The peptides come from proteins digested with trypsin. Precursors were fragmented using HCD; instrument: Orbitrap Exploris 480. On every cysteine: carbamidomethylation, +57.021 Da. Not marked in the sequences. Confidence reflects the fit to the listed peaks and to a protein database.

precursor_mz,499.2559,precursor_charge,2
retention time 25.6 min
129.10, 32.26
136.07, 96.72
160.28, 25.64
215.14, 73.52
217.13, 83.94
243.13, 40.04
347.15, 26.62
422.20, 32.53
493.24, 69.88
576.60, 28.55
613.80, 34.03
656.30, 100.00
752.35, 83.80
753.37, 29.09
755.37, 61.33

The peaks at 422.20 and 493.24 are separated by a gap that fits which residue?
Subtraction gives 71.04, which matches the residue mass of alanine (A) (71.04).

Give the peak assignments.
129.10  y1-H2O
136.07  Imm-Y
215.14  a2
243.13  b2
422.20  y4
493.24  y5
656.30  y6
755.37  y7

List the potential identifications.
ELVYAGMSK (confidence 99%)

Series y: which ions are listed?
y4, y5, y6 and y7.

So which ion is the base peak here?
The peak at m/z 656.30 is y6: the last 6 residues (YAGMSK), charge 1+.

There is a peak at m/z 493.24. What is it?
m/z 493.24: y5, the last 5 residues (AGMSK), charge 1+.

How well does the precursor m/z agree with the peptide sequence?
The m/z calculates to 499.2548, so the error is +2.2 ppm.